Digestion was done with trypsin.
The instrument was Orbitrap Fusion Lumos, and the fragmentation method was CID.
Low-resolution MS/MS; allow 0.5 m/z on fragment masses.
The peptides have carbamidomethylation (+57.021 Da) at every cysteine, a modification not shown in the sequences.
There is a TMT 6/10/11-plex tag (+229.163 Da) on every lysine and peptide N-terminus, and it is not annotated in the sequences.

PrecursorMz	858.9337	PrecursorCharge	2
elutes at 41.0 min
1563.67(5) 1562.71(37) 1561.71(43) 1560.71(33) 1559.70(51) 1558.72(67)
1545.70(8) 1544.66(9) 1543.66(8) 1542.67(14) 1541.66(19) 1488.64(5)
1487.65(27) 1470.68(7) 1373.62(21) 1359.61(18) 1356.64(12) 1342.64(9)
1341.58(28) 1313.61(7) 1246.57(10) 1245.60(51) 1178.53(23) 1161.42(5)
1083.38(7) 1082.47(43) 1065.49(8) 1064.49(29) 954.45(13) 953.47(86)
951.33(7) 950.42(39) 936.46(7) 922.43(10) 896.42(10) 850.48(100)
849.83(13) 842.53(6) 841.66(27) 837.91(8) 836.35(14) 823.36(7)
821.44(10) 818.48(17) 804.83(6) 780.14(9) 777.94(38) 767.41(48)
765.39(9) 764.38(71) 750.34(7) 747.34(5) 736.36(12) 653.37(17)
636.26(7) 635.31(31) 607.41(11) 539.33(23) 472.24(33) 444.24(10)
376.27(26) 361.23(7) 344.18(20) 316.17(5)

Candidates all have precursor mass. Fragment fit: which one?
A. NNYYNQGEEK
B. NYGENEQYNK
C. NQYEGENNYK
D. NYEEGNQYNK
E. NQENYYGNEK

NQYEGENNYK, listed as C.

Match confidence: 0.99
Peak assignments: 316.17 -> a1 | 344.18 -> b1 | 376.27 -> y1 | 444.24 -> a2 | 472.24 -> b2 | 539.33 -> y2 | 607.41 -> a3 | 635.31 -> b3 | 653.37 -> y3 | 736.36 -> a4 | 747.34 -> b4-NH3 | 750.34 -> y4-NH3 | 764.38 -> b4 | 765.39 -> b4 13C | 767.41 -> y4 | 821.44 -> b5 | 849.83 -> prec-H2O^2 | 896.42 -> y5 | 922.43 -> a6 | 936.46 -> y6-NH3 | 950.42 -> b6 | 951.33 -> b6 13C | 953.47 -> y6 | 954.45 -> y6 13C | 1064.49 -> b7 | 1082.47 -> y7 | 1083.38 -> y7 13C | 1161.42 -> b8-NH3 | 1178.53 -> b8 | 1245.60 -> y8 | 1246.57 -> y8 13C | 1313.61 -> a9 | 1341.58 -> b9 | 1342.64 -> b9 13C | 1356.64 -> y9-NH3 | 1373.62 -> y9